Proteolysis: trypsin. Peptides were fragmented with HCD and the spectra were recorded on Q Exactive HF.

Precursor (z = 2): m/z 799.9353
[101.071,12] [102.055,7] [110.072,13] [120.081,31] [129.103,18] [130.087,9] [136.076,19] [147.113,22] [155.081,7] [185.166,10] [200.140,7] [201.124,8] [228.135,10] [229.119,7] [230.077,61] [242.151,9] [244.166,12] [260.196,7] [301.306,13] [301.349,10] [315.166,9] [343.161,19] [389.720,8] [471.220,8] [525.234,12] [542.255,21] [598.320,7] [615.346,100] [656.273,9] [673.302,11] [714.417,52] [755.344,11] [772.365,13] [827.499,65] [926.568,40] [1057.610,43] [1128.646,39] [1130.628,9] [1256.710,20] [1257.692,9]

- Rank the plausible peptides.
  - DNIQAMVIVPTREL, near certain

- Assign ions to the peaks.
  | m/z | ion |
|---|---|
| 615.346 | y5 |
| 827.499 | y7 |
| 230.077 | b2 |
| 714.417 | y6 |
| 1057.610 | y9 |
| 926.568 | y8 |
| 1128.646 | y10 |
| 542.255 | b5 |
| 1256.710 | y11 |
| 343.161 | b3 |
| 772.365 | b7 |
| 525.234 | b5-NH3 |
| 101.071 | immonium Q |
| 755.344 | b7-NH3 |
| 673.302 | b6 |
| 228.135 | int. NI |
| 656.273 | b6-NH3 |
| 242.151 | int. IQ |
| 315.166 | a3 |
| 471.220 | b4 |
| 598.320 | y5-NH3 |
| 102.055 | immonium E |
| 200.140 | int. NI-CO |

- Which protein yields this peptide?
  Probable ATP-dependent RNA helicase DDX6 (Ddx6, P54823), residues 163 to 176.

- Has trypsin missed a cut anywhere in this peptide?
  Count: 1. Location: after R12.

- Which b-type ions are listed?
  b2, b3, b4, b5, b6 and b7.

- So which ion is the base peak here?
  Ion: y5. m/z: 615.346. Corresponds to the last 5 residues (PTREL), charge 1+.